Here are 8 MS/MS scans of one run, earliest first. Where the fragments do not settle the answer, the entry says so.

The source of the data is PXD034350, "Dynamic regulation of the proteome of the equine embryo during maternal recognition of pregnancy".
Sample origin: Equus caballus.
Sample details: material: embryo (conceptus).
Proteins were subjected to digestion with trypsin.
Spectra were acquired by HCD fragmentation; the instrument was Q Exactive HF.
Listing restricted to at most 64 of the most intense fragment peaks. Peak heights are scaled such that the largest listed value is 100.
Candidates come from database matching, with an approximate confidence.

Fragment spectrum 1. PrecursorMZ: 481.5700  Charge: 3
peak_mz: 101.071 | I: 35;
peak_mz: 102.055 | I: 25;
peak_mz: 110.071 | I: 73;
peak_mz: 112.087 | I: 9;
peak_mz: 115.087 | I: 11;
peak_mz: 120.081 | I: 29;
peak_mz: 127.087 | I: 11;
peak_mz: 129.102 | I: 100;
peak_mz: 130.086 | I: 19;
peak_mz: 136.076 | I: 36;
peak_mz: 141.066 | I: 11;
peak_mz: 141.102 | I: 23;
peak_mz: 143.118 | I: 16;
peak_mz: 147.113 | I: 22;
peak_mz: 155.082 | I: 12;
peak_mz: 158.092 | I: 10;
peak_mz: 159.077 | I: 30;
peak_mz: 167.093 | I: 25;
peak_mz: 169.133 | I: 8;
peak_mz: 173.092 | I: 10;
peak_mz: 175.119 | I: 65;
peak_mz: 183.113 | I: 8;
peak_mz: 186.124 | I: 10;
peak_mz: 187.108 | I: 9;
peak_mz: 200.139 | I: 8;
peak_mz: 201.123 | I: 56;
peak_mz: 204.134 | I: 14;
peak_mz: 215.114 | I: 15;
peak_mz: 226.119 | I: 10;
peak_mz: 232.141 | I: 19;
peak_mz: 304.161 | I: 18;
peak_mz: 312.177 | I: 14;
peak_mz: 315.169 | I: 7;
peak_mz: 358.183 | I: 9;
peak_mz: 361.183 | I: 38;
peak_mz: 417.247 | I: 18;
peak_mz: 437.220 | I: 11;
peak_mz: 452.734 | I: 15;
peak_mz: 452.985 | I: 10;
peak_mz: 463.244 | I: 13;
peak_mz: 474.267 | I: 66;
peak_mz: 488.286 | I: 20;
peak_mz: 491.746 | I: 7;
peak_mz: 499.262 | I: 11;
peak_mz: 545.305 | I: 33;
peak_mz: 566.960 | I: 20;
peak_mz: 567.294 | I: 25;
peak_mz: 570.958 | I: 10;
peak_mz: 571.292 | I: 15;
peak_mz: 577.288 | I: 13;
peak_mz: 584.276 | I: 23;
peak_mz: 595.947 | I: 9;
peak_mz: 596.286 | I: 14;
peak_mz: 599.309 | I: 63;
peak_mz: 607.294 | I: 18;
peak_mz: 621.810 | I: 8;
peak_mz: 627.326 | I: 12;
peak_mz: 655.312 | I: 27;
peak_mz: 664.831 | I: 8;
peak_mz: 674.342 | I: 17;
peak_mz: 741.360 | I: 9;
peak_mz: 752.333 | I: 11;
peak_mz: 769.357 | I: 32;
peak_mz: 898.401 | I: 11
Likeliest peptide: NSRPEANEALE(+57.02)R, probability 70%
Explained peaks: immonium E (102.055) | immonium R-NH3 (112.087) | y1-NH3 (158.092) | y1 (175.119) | b3 (358.183) | y2 (361.183) | b4-H2O (437.220) | y3 (474.267) | y4 (545.305) | b5 (584.276) | b6 (655.312) | y11 2+ (664.831) | y5 (674.342) | a7 (741.360) | b7-NH3 (752.333) | b7 (769.357) | b8 (898.401)

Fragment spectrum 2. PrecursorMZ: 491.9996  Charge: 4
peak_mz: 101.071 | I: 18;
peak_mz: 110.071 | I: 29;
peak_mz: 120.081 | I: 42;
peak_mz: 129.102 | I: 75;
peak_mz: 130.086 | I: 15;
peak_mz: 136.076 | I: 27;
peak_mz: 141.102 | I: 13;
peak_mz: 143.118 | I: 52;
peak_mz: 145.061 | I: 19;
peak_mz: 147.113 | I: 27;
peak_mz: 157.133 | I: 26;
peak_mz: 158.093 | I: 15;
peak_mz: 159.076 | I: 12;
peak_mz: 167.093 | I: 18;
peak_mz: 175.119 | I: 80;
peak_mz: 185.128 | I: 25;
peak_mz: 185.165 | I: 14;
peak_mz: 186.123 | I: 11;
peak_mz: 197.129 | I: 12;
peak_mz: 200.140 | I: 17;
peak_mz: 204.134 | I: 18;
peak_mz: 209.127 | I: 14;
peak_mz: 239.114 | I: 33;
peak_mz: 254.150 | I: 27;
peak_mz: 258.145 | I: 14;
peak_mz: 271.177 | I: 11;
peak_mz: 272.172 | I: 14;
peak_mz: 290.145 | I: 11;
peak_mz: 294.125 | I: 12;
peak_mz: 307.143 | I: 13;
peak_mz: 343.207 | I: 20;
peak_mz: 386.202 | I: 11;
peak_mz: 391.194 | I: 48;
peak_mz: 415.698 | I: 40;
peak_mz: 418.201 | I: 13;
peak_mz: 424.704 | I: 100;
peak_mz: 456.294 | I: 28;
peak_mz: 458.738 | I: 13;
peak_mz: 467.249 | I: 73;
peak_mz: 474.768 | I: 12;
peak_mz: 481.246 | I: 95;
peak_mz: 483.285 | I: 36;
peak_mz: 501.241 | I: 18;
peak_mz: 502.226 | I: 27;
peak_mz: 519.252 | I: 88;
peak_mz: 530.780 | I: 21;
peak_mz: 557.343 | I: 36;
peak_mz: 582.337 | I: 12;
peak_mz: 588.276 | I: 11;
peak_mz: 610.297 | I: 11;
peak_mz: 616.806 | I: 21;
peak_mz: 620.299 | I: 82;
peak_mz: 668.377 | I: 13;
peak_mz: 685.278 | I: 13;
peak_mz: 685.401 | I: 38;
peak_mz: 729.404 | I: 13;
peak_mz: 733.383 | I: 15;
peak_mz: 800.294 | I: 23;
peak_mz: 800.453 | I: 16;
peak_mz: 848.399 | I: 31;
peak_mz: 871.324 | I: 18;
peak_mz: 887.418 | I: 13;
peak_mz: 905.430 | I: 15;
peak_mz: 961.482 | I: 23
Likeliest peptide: THGIHTSNIVD(+57.02)LTQTDR, probability 90%
Explained peaks: immonium Q (101.071) | immonium H (110.071) | y1-NH3 (158.093) | y1 (175.119) | b2 (239.114) | y2 (290.145) | y3 (391.194) | b8-H2O 2+ (415.698) | b8 2+ (424.704) | b9 2+ (481.246) | y4-H2O (501.241) | y4-NH3 (502.226) | y4 (519.252) | b10 2+ (530.780) | b11 2+ (616.806) | y5 (620.299) | y6 (733.383) | b8 (848.399) | y7-H2O (887.418) | y7 (905.430) | b9 (961.482)

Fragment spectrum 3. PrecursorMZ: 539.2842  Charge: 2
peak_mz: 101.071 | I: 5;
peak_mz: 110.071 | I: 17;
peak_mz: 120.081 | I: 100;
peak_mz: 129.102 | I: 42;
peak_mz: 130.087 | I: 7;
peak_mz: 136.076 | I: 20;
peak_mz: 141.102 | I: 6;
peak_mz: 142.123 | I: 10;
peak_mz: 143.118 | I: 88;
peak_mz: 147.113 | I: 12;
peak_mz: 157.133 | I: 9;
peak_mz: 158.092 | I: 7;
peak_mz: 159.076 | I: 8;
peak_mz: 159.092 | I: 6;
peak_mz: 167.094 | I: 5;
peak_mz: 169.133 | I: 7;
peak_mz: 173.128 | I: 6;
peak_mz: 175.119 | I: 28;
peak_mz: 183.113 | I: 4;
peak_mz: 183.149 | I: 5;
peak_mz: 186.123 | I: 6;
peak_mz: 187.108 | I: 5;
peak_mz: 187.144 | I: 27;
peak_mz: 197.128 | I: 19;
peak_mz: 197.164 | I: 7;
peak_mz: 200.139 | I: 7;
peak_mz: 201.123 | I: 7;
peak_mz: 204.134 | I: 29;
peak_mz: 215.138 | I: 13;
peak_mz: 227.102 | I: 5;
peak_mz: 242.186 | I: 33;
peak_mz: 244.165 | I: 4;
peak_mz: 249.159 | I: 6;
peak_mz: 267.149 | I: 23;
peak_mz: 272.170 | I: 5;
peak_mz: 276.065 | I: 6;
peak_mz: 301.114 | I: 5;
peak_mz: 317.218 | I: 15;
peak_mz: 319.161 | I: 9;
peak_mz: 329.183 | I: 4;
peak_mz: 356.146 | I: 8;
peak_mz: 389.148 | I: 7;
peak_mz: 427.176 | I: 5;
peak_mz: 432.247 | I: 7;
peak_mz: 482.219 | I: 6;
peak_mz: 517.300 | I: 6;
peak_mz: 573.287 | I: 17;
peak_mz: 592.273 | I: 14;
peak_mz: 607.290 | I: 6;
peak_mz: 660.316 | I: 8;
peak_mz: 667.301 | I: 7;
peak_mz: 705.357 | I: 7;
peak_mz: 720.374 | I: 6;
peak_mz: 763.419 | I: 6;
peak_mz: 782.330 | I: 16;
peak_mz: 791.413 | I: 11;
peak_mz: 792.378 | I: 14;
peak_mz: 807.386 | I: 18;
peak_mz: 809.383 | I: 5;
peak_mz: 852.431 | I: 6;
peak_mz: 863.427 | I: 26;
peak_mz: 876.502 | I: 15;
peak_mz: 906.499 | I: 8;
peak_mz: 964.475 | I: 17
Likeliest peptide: ITASLC(+57.02)D(+57.02)LK, probability 50%
Explained peaks: y1-H2O (129.102) | y1-NH3 (130.087) | y1 (147.113) | a2 (187.144) | b2-H2O (197.128) | b2 (215.138) | y2-H2O (242.186) | y3 (432.247) | y4 (592.273) | y5 (705.357) | y7 (863.427) | y8 (964.475)

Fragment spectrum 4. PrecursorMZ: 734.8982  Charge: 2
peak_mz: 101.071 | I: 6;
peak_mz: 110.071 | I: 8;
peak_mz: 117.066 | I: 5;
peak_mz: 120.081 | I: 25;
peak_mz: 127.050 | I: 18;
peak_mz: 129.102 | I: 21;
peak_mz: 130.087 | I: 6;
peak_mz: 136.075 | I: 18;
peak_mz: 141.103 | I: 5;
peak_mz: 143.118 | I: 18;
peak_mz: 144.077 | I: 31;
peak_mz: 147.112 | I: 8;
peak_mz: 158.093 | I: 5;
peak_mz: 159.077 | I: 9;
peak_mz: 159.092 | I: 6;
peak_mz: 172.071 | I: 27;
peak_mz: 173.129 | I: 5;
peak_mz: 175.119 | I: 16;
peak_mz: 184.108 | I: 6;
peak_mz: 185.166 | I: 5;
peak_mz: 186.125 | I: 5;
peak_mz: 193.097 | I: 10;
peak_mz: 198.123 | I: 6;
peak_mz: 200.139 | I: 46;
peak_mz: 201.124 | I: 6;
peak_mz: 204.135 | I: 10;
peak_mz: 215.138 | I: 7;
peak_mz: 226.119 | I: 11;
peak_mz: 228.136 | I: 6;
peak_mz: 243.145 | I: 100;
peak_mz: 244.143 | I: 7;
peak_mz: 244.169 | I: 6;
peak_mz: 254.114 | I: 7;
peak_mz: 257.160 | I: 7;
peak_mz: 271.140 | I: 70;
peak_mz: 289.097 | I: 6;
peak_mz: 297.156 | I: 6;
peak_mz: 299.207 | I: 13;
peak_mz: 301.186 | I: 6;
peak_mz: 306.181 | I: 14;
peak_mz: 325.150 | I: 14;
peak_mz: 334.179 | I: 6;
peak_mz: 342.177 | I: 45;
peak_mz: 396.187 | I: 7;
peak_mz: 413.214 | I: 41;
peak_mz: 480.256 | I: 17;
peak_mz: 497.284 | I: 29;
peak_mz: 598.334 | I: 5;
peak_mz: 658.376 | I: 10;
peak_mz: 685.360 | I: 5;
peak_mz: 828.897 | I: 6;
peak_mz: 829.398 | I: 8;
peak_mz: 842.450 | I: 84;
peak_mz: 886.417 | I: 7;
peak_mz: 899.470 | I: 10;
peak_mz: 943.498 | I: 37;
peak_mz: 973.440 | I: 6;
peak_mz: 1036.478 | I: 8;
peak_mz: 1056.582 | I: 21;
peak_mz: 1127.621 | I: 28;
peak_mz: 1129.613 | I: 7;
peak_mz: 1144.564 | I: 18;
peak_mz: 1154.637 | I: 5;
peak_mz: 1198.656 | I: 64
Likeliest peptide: (+57.02)-NVAALTPFTPPQR, probability 80%
Explained peaks: immonium Q (101.071) | immonium F (120.081) | a1 (144.077) | y1-NH3 (158.093) | b1 (172.071) | y1 (175.119) | int PQ-CO (198.123) | int LT (215.138) | int PQ (226.119) | a2 (243.145) | b2-NH3 (254.114) | b2 (271.140) | b3-NH3 (325.150) | b3 (342.177) | b4-NH3 (396.187) | b4 (413.214) | y4-NH3 (480.256) | y4 (497.284) | y5 (598.334) | y7 (842.450) | y8 (943.498) | y9 (1056.582) | y10 (1127.621) | y11 (1198.656)

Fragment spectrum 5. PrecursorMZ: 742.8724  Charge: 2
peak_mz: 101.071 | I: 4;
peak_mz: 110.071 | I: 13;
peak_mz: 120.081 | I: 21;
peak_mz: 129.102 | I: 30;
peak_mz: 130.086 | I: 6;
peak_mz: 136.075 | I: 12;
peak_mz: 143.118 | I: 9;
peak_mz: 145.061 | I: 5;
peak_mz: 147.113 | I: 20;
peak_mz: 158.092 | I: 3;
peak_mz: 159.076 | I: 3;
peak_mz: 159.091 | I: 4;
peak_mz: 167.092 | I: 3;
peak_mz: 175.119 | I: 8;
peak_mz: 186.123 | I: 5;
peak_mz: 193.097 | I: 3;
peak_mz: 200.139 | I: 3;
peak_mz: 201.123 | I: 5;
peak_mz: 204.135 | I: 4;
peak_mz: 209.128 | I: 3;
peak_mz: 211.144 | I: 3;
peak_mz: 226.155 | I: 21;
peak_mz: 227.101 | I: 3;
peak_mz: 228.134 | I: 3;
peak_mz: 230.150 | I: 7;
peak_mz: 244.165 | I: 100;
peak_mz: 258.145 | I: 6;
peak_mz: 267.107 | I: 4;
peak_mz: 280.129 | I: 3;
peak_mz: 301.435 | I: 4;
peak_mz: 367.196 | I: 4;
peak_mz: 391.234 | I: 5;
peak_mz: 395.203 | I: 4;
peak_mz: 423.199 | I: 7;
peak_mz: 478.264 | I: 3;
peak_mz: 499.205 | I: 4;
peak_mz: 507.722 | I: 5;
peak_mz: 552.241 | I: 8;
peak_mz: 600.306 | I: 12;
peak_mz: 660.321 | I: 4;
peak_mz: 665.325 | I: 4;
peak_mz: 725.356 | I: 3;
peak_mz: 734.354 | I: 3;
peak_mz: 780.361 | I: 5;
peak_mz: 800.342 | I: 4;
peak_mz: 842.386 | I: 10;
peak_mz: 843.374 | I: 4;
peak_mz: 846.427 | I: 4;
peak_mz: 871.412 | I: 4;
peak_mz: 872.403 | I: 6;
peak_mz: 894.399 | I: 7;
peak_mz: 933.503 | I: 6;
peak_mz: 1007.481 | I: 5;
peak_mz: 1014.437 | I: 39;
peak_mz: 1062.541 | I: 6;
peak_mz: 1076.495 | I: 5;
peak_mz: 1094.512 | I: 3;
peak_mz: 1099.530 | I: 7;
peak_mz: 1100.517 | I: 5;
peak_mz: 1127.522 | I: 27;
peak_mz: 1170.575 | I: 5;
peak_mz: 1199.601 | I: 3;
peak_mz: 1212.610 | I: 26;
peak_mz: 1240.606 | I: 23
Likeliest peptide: N(+0.98)GIHELDNISFPK, probability 98%
Explained peaks: immonium H (110.071) | immonium F (120.081) | y1-H2O (129.102) | y1-NH3 (130.086) | a2 (145.061) | y1 (147.113) | int NI-CO (200.139) | int IS (201.123) | y2-H2O (226.155) | int NI (228.134) | y2 (244.165) | a3 (258.145) | int HE (267.107) | y3 (391.234) | a4 (395.203) | b4 (423.199) | y4 (478.264) | b5 (552.241) | y10 2+ (600.306) | b6 (665.325) | precursor-NH3 2+ (734.354) | b8 (894.399) | y8 (933.503) | b9 (1007.481) | y9 (1062.541) | b10-H2O (1076.495) | b10 (1094.512) | y10 (1199.601)

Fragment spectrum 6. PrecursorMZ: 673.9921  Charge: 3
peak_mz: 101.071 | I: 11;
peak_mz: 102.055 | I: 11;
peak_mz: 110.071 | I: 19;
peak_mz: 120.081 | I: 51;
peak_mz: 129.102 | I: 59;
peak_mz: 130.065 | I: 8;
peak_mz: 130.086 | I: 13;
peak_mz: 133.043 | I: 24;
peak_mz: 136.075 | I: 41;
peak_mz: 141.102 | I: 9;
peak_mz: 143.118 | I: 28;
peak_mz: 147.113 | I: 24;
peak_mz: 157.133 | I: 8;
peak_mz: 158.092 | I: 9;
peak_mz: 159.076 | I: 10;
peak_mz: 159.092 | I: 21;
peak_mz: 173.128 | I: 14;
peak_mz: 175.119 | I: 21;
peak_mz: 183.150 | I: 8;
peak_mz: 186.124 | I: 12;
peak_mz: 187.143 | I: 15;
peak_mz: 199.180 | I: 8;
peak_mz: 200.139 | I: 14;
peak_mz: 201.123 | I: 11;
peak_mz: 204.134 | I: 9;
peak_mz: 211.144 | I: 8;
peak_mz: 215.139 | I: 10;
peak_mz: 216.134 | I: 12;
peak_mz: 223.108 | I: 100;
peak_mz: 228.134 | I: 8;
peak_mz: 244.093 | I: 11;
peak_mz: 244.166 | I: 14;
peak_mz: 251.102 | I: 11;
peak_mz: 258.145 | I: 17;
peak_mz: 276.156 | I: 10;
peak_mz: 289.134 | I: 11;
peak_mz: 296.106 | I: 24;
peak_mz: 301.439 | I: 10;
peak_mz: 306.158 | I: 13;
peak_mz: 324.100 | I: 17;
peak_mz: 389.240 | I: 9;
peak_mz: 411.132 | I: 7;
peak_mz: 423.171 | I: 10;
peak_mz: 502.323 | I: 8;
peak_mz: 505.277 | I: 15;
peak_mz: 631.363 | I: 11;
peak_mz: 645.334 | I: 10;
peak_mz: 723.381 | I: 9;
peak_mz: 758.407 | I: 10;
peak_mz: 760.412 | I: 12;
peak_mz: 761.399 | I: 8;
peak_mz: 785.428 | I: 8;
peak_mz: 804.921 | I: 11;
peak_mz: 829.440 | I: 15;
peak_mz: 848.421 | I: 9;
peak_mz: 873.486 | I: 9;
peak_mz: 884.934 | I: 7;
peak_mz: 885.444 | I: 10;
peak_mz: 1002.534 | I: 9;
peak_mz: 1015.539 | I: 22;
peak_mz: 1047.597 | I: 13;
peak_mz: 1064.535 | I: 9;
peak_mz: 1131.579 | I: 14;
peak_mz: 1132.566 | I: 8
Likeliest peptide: SYC(+57.02)YVSKEELEELLEK at M+1, probability 99%
Explained peaks: immonium E (102.055) | y1-H2O (129.102) | y1-NH3 (130.086) | immonium C(cam) (133.043) | immonium Y (136.075) | y1 (147.113) | a2 (223.108) | b2 (251.102) | y2-H2O (258.145) | y2 (276.156) | y3 (389.240) | b3 (411.132) | int C(+57.02)YV (423.171) | y4 (502.323) | y5 (631.363) | y12 2+ (723.381) | y6 (760.412) | y13 2+ (804.921) | y7 (873.486) | y14 2+ (884.934) | y8 (1002.534) | y9 (1131.579)

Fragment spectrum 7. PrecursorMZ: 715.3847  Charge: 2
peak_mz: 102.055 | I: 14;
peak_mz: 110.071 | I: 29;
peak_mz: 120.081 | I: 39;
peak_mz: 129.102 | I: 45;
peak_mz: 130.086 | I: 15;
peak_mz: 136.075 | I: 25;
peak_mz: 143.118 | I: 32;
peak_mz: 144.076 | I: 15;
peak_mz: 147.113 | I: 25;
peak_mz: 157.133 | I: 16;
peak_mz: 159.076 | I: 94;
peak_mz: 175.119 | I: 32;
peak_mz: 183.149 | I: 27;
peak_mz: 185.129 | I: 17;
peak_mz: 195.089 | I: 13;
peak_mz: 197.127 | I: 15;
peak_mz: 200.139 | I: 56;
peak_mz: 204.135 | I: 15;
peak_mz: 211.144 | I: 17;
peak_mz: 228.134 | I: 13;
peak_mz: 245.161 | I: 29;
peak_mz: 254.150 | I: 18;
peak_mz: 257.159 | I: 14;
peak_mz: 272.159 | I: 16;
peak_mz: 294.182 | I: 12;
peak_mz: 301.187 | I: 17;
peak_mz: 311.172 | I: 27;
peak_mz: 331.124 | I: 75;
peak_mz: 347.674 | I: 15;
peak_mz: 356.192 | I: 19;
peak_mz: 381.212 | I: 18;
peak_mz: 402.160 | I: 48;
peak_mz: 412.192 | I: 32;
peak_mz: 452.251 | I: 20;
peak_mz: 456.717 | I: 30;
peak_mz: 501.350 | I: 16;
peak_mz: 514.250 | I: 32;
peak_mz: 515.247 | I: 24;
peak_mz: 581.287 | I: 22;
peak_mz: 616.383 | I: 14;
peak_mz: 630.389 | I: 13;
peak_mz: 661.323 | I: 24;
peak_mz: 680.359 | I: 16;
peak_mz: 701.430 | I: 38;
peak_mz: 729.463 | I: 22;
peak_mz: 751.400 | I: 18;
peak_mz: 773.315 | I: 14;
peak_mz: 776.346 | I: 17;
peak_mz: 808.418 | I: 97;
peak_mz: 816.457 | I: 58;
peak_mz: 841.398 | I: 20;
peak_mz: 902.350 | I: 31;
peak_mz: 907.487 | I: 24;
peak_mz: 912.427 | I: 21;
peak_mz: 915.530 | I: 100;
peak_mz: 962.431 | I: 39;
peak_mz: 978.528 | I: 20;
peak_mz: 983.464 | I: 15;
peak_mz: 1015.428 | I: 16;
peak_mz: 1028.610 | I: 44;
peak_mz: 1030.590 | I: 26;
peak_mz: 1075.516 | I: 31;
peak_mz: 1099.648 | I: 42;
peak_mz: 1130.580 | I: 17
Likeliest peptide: (+57.02)-SGEAIVDAALSALR, probability 55% or SGE(+57.02)AIVDAALSALR, probability 20%
Explained peaks, taking the likeliest candidate: immonium E (102.055) | y1 (175.119) | int ALS-H2O (254.150) | int ALS (272.159) | b3 (331.124) | b4 (402.160) | b5 (515.247) | y6 (630.389) | y7 (701.430) | y8 (816.457) | y9 (915.530) | y10 (1028.610) | y11 (1099.648)

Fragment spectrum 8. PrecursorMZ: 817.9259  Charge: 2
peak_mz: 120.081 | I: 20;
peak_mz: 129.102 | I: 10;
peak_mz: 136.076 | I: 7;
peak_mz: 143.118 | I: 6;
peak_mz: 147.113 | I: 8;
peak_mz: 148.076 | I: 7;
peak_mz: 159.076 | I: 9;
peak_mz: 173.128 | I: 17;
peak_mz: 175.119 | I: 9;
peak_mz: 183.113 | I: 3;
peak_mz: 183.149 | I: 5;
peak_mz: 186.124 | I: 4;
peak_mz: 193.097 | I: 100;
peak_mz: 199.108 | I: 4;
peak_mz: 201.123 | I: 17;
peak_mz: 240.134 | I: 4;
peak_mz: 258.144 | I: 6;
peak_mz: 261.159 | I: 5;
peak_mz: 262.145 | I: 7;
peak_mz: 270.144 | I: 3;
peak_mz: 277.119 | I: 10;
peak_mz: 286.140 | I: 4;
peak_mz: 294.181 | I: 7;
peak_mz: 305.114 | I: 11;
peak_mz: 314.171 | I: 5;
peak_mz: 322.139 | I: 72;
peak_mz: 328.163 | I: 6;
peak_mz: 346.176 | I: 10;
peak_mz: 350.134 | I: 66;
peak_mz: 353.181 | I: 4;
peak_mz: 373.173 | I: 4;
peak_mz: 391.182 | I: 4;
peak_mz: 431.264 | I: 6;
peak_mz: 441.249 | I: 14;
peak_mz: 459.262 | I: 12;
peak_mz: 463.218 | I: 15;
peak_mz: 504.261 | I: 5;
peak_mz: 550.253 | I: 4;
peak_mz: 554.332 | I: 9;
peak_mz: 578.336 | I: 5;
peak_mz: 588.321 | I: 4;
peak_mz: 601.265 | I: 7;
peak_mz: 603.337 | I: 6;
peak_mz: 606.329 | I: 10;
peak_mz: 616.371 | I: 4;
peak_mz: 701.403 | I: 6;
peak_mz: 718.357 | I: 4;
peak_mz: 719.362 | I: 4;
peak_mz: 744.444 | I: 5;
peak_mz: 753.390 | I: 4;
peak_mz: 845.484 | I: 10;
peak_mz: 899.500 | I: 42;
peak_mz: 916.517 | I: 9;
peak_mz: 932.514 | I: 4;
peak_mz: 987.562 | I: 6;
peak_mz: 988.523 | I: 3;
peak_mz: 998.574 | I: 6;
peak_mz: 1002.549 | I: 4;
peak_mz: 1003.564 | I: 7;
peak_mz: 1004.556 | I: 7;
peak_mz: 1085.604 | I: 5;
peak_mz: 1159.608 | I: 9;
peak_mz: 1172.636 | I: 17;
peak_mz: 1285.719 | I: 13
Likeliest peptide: (+57.02)-YEISSVPTFLFFK, probability 55% or YE(+57.02)ISSVPTFLFFK, probability 20%
Explained peaks, taking the likeliest candidate: immonium F (120.081) | y1-H2O (129.102) | immonium Y (136.076) | y1 (147.113) | int IS-CO (173.128) | int IS-H2O (183.113) | a1 (193.097) | int PT (199.108) | int IS (201.123) | int FL (261.159) | y2 (294.181) | a2 (322.139) | int PTF-H2O (328.163) | int PTF (346.176) | b2 (350.134) | y3 (441.249) | int PTFL (459.262) | b3 (463.218) | b4 (550.253) | y4 (554.332) | int PTFLF (606.329) | y5 (701.403) | y7 (899.500) | y8 (998.574) | y9 (1085.604) | y10 (1172.636) | y11 (1285.719)